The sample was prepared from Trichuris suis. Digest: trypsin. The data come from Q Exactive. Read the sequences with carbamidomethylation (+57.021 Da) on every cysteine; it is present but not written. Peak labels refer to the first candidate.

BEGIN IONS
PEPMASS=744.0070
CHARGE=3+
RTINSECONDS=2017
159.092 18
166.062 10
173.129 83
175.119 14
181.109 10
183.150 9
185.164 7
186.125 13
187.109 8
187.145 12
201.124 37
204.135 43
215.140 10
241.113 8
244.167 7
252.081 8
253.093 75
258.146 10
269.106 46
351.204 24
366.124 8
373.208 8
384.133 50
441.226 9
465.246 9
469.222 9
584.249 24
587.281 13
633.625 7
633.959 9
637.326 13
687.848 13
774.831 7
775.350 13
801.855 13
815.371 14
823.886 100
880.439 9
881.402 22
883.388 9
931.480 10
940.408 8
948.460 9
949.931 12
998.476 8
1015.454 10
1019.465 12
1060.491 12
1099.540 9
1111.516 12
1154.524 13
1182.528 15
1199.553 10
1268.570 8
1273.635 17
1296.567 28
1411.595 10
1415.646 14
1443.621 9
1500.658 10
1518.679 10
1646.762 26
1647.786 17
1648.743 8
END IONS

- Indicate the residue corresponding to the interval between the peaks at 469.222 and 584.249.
  The match is aspartate (D): gap 115.027, residue mass 115.027.

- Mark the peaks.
  - 204.135: y2 +GK
- 351.204: y3 +F
- 465.246: y4 +N
- 1060.491: y9
- 775.350: y13(2+)
- 1646.762: y14 +P
- 823.886: y14(2+)
- 881.402: y15(2+) +D
- 949.931: y16(2+) +H
- 633.625: y16(3+)
- 1015.454: y17(2+) +M
- 201.124: b2 +SI
- 469.222: b4 +MH
- 584.249: b5 +D
- 883.388: b8 +PMA
- 801.855: b14(2+)
- 940.408: b16(2+) +YN
- 186.125: y2-18
- 187.109: y2-17
- 1199.553: y10-17
- 815.371: y14-17(2+)
- 173.129: a2
- 441.226: a4
- 241.113: MH-28 internal
- 253.093: HD internal
- 269.106: MH internal
- 384.133: MHD internal
- 587.281: PMAMR internal
- 633.959: y16(3+) isotope

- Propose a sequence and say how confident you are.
  SIMHDPMAMRPFMGYNFGK
ID confidence: confident, 99%